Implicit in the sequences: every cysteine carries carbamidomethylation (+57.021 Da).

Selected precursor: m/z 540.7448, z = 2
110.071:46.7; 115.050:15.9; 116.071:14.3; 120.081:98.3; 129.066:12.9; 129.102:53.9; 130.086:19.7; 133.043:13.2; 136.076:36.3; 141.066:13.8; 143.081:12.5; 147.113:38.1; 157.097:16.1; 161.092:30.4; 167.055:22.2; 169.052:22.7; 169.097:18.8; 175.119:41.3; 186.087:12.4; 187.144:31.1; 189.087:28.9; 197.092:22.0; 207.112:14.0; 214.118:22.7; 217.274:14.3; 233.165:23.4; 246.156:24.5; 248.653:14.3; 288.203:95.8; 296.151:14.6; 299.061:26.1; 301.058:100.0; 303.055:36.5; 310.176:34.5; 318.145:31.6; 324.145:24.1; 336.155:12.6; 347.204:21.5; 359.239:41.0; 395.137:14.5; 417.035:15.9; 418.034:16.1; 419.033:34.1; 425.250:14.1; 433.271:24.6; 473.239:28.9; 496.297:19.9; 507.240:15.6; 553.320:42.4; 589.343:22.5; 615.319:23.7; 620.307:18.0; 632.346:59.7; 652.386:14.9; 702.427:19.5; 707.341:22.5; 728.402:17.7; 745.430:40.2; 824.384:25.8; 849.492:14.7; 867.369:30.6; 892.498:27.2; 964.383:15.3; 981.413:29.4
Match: VNCSFYYK, high, 99%
Modified residues: only the fixed ones | Elemental formula: C50H69N11O14S | Calculated monoisotopic mass: 1079.4746 Da | Share of listed intensity explained: 28% | Cleavages seen: 7 of 7 | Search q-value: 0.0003 | Residues whose order the peaks leave open: none
Fragment assignments:
- imm F, 120.081
- y1-H2O, 129.102
- y1-NH3, 130.086
- imm C(cam), 133.043
- imm Y, 136.076
- y1, 147.113
- b2-NH3, 197.092
- b2, 214.118
- y2, 310.176
- int. CSF, 395.137
- y3, 473.239
- y4, 620.307
- y5, 707.341
- y6, 867.369
- y7-NH3, 964.383
- y7, 981.413

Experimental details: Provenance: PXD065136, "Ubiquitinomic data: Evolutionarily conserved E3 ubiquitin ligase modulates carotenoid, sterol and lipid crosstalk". The analysed material came from Phaffia rhodozyma. Recorded for this sample: strain: CBS 6938; material: cells; time: 12 h culture; extract: K-ε-GG ubiquitin remnant peptide enrichment. Protease used: trypsin. How were the spectra acquired? On Q Exactive HF-X, using HCD.